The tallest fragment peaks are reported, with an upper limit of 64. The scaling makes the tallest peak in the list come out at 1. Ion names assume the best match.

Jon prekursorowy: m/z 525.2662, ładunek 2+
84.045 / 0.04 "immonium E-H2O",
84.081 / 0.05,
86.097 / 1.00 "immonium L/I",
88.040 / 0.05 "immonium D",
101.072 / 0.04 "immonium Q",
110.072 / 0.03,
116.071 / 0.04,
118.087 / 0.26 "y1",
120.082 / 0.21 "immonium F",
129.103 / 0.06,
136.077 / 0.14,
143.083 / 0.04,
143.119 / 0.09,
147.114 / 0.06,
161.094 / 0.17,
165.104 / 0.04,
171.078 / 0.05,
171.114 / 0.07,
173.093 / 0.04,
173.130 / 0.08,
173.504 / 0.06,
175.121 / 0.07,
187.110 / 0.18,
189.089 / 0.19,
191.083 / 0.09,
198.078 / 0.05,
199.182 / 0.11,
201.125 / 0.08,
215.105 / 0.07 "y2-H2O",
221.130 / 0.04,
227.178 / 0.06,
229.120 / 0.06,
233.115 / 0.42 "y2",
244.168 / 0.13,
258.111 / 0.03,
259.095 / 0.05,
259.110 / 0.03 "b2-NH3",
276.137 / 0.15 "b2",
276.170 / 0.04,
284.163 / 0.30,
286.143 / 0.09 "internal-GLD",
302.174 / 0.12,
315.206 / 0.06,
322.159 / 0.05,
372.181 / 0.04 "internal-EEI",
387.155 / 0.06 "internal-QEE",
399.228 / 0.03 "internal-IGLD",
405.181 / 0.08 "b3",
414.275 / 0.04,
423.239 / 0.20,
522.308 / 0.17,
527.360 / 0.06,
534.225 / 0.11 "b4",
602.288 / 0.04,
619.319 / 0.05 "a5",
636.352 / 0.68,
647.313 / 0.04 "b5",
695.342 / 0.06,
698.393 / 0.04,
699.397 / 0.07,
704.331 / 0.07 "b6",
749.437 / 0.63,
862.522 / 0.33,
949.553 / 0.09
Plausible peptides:
  FQEEIGLDV - high, 99%
Monoisotopic mass: 1048.5077 Da
Precursor error: +9.7 ppm
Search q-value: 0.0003
Protein match: 5-methyltetrahydropteroyltriglutamate--homocysteine methyltransferase (MET6, P05694)
Protein positions: 484-492
Specificity: one end was not made by the enzyme
Order taken from the database: F1-Q2

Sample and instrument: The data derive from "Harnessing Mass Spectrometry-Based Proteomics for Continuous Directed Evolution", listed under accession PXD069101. Organism(s): Saccharomyces cerevisiae. Recorded for this sample: method: nano C18 LC, Orbitrap Fusion DDA, label-free. enzyme=trypsin. Peptides were fragmented with HCD.